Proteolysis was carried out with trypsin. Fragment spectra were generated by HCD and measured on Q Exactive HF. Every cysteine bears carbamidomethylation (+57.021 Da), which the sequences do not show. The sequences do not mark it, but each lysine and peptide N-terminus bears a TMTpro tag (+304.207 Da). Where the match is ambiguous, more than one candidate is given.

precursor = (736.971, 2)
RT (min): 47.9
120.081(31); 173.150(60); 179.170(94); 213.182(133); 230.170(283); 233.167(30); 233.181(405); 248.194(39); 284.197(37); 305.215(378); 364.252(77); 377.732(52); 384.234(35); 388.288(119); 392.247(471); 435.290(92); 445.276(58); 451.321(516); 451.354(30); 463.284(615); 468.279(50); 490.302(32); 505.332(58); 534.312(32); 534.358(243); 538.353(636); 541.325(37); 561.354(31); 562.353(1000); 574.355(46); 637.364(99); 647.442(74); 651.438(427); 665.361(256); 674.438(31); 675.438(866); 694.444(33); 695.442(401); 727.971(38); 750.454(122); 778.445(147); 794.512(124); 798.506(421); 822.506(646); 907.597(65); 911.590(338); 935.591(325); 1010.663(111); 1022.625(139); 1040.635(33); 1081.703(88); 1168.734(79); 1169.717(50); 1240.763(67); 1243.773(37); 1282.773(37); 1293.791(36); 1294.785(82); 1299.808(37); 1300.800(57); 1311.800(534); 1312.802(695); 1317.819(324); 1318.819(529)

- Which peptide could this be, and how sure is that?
  SAVLFLSK [99%]

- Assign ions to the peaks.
  120.081  Imm-F
284.197  int AVL
305.215  tag ion
364.252  a_1+
392.247  b_1+
435.290  a_2+
445.276  b_2-H2O+
451.321  y_1+
463.284  b_2+
534.358  a_3+
538.353  y_2+
562.353  b_3+
647.442  a_4+
651.438  y_3+
675.438  b_4+
727.971  p-H2O++
794.512  a_5+
798.506  y_4+
822.506  b_5+
907.597  a_6+
911.590  y_5+
935.591  b_6+
1010.663  y_6+
1022.625  b_7+
1081.703  y_7+

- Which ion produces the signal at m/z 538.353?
  At m/z 538.353: y_2+, corresponding to the last 2 residues (SK), charge 1+.

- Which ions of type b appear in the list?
  b1, b2, b3, b4, b5, b6 and b7.

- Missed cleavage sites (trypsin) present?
  No missed sites.